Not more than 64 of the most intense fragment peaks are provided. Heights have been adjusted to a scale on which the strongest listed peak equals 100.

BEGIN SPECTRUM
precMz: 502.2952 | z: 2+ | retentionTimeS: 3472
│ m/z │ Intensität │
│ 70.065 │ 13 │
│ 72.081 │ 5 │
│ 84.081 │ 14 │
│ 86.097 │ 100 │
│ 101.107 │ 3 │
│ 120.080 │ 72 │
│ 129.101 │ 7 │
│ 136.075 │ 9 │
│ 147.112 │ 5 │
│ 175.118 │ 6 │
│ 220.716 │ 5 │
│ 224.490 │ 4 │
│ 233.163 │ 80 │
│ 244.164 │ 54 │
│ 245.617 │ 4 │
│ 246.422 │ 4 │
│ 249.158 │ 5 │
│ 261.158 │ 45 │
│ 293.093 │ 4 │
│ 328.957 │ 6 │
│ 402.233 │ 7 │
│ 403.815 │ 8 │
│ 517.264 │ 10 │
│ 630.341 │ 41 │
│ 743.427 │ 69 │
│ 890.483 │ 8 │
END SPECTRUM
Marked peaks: 147.112 [y1], 244.164 [y2], 402.233 [y4], 517.264 [y5], 630.341 [y6], 743.427 [y7], 890.483 [y8], 261.158 [b2], 129.101 [y1-H2O], 233.163 [a2], 70.065 [Imm-P], 84.081 [Imm-K-NH3], 86.097 [Imm-L/I], 101.107 [Imm-K], 120.080 [Imm-F]
Ranking:
* LFLIDSAPK [0.99]
Modified residues: none | Calculated mass: 1002.5750 Da | Mass error: +0.9 ppm | Precursor neutral mass: 1002.576 Da | Stretches of unproven order: S6-A7

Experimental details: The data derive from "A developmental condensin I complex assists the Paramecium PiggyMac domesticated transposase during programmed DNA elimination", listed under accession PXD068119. The specimen is from Paramecium tetraurelia. Proteins were subjected to digestion with trypsin. Data were collected on timsTOF Pro 2.